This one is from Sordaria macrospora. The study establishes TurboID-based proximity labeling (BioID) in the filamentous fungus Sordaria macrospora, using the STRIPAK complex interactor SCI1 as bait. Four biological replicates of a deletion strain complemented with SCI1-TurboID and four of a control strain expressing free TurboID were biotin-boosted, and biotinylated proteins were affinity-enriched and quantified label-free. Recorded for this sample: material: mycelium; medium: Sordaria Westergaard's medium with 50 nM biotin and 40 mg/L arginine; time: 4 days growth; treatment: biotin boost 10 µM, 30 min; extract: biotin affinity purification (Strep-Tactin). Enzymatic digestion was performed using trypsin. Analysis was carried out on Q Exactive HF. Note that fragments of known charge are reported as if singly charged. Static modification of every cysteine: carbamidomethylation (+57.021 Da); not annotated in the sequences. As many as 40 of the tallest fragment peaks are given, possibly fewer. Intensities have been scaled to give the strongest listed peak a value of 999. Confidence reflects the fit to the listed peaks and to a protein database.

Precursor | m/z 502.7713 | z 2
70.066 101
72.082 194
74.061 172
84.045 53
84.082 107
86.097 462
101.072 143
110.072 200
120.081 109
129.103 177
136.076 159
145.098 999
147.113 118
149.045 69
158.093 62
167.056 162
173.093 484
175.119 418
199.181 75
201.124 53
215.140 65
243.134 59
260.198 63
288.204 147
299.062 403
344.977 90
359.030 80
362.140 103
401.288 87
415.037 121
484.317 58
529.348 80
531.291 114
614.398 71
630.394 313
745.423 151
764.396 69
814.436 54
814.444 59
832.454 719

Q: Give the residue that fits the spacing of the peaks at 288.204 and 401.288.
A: The interval measures 113.084 and matches leucine or isoleucine (L/I), residue mass 113.084.

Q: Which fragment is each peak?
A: y(1) (175.119), y(2) (288.204), y(3) (401.288), y(4) (529.348), y(5) (630.394), y(6) (745.423), y(7) (832.454), b(2) (173.093), y(1)-NH3 (158.093), y(7)-H2O (814.444), a(1) (74.061), a(2) (145.098), immonium Q-NH3 (84.045), immonium L/I (86.097), immonium Q (101.072)

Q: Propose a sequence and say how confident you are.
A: TASDTQLIR (confidence 99%)

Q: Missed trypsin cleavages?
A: No site was missed.

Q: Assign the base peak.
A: m/z: 145.098 | Ion: a(2) | Description: the first 2 residues (TA), charge 1+, minus CO

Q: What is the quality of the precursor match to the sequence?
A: Computed m/z 502.7722, giving -1.8 ppm error.